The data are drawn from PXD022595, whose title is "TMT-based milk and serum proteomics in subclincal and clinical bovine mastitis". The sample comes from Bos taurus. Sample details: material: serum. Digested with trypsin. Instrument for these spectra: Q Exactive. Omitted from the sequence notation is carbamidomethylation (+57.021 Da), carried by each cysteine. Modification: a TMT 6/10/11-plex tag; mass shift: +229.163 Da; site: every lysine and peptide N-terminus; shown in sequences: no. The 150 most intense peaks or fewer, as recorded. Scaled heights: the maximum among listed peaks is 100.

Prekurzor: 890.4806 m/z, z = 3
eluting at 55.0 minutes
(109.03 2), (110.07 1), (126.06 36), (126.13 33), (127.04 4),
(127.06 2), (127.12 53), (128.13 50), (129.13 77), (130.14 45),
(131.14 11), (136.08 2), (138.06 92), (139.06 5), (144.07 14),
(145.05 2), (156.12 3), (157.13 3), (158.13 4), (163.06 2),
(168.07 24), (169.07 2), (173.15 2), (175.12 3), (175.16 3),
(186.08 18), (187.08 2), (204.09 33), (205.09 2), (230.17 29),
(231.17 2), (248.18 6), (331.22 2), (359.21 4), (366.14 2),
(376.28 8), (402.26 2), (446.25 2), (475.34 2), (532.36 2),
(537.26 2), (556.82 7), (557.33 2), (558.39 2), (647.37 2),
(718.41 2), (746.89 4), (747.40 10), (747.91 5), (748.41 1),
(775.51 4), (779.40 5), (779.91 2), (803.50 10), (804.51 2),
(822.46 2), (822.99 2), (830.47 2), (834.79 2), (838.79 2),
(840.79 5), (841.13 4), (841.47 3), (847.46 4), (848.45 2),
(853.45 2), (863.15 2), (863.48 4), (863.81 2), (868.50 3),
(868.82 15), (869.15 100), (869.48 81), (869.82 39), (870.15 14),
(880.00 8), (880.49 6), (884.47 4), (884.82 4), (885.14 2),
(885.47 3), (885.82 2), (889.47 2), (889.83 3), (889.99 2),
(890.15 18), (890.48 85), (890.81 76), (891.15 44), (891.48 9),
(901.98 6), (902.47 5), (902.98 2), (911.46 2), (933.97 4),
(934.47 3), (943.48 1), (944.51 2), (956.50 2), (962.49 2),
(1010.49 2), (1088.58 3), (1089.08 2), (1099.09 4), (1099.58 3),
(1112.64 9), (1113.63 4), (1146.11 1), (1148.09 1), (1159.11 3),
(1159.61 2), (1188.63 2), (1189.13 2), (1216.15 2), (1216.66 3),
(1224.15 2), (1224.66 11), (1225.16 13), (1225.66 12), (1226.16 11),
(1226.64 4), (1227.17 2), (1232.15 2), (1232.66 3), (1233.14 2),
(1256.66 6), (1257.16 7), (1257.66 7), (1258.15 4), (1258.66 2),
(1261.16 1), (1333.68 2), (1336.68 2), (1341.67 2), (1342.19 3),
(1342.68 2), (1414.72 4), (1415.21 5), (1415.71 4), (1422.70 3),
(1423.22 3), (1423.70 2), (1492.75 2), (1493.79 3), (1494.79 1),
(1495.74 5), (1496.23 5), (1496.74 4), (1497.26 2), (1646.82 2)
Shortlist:
#1 ESKPPDSSKDECM[Oxidation]VK | 90%
Intensity explained: 62%; Backbone bonds with an ion: 8 of 14; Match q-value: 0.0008; Taxon: Bos taurus; Measured neutral mass: 2668.420 Da
Peak labels: 126.13 [reporter ion]; 127.12 [reporter ion]; 128.13 [reporter ion]; 129.13 [reporter ion]; 130.14 [reporter ion]; 131.14 [reporter ion]; 230.17 [tag ion]; 231.17 [tag ion isotope]; 331.22 [a(1)]; 359.21 [b(1)]; 376.28 [y(1)]; 402.26 [b(3) 2+]; 446.25 [b(2)]; 475.34 [y(2)]; 556.82 [b(6) 2+]; 557.33 [b(6) 2+ isotope]; 718.41 [y(4)-CH4SO]; 747.40 [y(9)-CH4SO 2+]; 747.91 [y(9)-CH4SO 2+ isotope]; 775.51 [a(3)]; 779.40 [y(9) 2+]; 779.91 [y(9) 2+ isotope]; 803.50 [b(3)]; 804.51 [b(3) isotope]; 847.46 [y(5)-CH4SO]; 869.15 [precursor-CH4SO 3+]; 869.48 [precursor-CH4SO 3+ isotope]; 869.82 [precursor-CH4SO 3+ 2nd isotope]; 870.15 [precursor-CH4SO 3+ 3rd isotope]; 880.00 [b(10) 2+]; 880.49 [b(10) 2+ isotope]; 884.47 [precursor-H2O 3+]; 884.82 [precursor-H2O 3+ isotope]; 890.48 [precursor 3+]; 890.81 [precursor 3+ isotope]; 891.15 [precursor 3+ 2nd isotope]; 891.48 [precursor 3+ 3rd isotope]; 901.98 [y(12)-CH4SO 2+]; 902.47 [y(12)-CH4SO 2+ isotope]; 902.98 [y(12)-CH4SO 2+ 2nd isotope]; 911.46 [y(5)]; 933.97 [y(12) 2+]; 934.47 [y(12) 2+ isotope]; 944.51 [b(11) 2+]; 962.49 [y(6)-CH4SO]; 1112.64 [b(6)]; 1113.63 [b(6) isotope]